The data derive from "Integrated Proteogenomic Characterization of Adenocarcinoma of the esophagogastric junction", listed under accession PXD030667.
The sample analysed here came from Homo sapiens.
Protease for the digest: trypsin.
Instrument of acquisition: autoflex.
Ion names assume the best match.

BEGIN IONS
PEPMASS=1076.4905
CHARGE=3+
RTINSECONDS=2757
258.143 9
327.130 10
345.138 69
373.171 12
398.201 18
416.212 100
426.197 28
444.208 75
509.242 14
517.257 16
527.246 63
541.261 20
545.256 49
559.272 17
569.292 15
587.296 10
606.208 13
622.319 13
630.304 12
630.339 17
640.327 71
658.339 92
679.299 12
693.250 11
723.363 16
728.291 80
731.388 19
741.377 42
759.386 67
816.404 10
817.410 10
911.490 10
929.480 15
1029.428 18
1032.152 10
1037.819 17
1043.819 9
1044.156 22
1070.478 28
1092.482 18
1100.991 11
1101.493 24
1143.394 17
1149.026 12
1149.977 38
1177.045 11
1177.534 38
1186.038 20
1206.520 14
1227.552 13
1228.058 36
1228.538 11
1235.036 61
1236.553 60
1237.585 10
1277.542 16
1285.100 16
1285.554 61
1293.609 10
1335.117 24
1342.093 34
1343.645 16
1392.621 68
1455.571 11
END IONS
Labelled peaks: 606.21 = y4, 693.25 = y5 +S, 1143.39 = y9, 1455.57 = y12 +PSK, 728.29 = y12²⁺, 1149.98 = y20²⁺, 1206.52 = y21²⁺ +I, 1235.04 = y22²⁺ +G, 1285.55 = y23²⁺ +T, 1342.09 = y24²⁺ +L, 1392.62 = y25²⁺ +T, 345.14 = b4, 444.21 = b5 +V, 545.26 = b6 +T, 658.34 = b7 +L, 759.39 = b8 +T, 816.40 = b9 +G, 929.48 = b10 +I, 258.14 = y2-H2O, 679.30 = y12-H3PO4²⁺, 1100.99 = y20-H3PO4²⁺, 1186.04 = y22-H3PO4²⁺, 1236.55 = y23-H3PO4²⁺, 1343.65 = y25-H3PO4²⁺, 327.13 = b4-H2O, 426.20 = b5-H2O, 527.25 = b6-H2O, 640.33 = b7-H2O, 741.38 = b8-H2O, 911.49 = b10-H2O, 416.21 = a5, 517.26 = a6, 630.34 = a7, 731.39 = a8, 1043.82 = precursor-H3PO4³⁺, 1070.48 = precursor-H2O³⁺, 373.17 = int(TDGV), 817.41 = b9 isotope, 1044.16 = precursor-H3PO4³⁺ isotope, 1101.49 = y20-H3PO4²⁺ isotope
Interpretation: ATDGVTLTGINQTGDQSLPSKPSS(+79.97)VSSY(+79.97)EK
Match confidence: 0.20
Alternative assignments: ATDGVTLTGINQTGDQSLPSKPSS(+79.97)VSS(+79.97)YEK (prob. 0.15); ATDGVTLTGINQTGDQSLPSKPS(+79.97)SVSSY(+79.97)EK (prob. 0.10); ATDGVTLTGINQTGDQSLPSKPS(+79.97)SVSS(+79.97)YEK (prob. 0.10)
The fragments leave the site open.
Precursor neutral mass: 3226.450 Da